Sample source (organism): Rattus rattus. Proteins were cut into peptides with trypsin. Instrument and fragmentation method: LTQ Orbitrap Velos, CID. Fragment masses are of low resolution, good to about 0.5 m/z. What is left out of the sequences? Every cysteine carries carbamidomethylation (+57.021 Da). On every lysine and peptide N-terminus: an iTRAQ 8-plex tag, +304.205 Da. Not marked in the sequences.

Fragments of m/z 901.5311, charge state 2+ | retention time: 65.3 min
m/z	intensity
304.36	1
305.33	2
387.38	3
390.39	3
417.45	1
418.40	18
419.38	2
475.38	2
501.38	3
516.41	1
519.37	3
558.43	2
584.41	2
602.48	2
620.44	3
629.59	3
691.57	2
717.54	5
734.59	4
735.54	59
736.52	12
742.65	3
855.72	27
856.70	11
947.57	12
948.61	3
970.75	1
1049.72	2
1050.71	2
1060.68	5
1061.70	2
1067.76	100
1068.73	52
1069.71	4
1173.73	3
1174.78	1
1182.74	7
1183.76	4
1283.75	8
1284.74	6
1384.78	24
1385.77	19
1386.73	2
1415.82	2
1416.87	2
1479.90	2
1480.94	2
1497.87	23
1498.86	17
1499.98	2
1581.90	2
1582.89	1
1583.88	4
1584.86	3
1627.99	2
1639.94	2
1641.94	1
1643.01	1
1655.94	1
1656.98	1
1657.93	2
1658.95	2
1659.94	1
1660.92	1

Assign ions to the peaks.
y3+: 387.38
y4+: 516.41
y5+: 629.59
y6+: 742.65
y7+: 855.72
y9+: 1067.76
y10+: 1182.74
y11+: 1283.75
y12+: 1384.78
b1+: 418.40
b2+: 519.37
b3+: 620.44
b4+: 735.54
b6+: 947.57
b7+: 1060.68
b8+: 1173.73
b10+: 1415.82
b12+: 1627.99
y9-H2O+: 1049.72
b2-H2O+: 501.38
b3-H2O+: 602.48
b4-H2O+: 717.54
b11-NH3+: 1497.87
a1+: 390.39
b1+ M+1: 419.38
b4+ M+1: 736.52
y7+ M+1: 856.70
b6+ M+1: 948.61
b7+ M+1: 1061.70
y9+ M+1: 1068.73
b8+ M+1: 1174.78
y10+ M+1: 1183.76
y11+ M+1: 1284.74
y12+ M+1: 1385.77
b10+ M+1: 1416.87
b11-NH3+ M+1: 1498.86

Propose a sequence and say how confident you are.
LTTDPDLILEVLR
Conf.: secure, 99%